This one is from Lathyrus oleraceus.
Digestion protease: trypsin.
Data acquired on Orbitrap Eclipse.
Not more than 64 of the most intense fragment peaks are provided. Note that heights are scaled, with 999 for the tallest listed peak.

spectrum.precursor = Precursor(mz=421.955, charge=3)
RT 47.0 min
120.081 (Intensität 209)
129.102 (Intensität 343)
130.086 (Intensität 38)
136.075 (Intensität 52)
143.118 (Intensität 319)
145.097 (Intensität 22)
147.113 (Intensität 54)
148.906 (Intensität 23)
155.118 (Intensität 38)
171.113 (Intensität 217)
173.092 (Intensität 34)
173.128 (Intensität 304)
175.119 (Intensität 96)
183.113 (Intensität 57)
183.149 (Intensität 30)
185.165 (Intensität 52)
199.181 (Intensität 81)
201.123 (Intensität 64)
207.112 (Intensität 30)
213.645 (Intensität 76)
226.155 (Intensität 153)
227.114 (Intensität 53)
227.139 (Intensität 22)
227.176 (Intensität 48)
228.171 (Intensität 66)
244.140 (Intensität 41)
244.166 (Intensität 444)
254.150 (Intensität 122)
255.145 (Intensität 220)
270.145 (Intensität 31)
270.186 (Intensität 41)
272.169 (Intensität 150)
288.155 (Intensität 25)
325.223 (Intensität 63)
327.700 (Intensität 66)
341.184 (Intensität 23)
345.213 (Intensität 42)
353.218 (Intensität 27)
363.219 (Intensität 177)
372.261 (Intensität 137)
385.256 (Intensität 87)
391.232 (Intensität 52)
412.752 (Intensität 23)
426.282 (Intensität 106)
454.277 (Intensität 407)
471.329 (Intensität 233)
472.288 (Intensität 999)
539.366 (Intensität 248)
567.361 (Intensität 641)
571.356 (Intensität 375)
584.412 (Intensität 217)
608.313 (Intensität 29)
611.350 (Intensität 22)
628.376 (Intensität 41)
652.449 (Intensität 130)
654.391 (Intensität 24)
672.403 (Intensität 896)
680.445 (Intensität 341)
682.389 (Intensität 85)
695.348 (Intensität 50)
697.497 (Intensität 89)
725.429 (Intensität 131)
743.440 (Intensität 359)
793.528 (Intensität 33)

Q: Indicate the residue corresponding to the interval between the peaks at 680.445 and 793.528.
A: The residue matching the gap of 113.083 is leucine or isoleucine (L/I), residue mass 113.084.

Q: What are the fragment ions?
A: y1-H2O+ = 129.10 | y1-NH3+ = 130.09 | y1+ = 147.11 | y2-H2O+ = 226.16 | b2-NH3+ = 227.11 | y2-NH3+ = 227.14 | b2+ = 244.14 | y2+ = 244.17 | int. VKP = 325.22 | y3+ = 372.26 | a4+ = 426.28 | b4+ = 454.28 | y4+ = 471.33 | a5+ = 539.37 | b5+ = 567.36 | y5+ = 584.41 | a6+ = 652.45 | b6+ = 680.45 | y6+ = 697.50 | b7+ = 793.53

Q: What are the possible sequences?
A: SRPLLLIVKPK
Est. probability: 0.99

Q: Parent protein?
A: Probable sodium/metabolite cotransporter BASS4, chloroplastic (KIW84_062931, A0A9D4W844, Pisum sativum), residues 297 to 307.

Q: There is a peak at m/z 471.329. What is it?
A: The peak at m/z 471.329 is the ion y4+, which here means the last 4 residues (VKPK), charge 1+.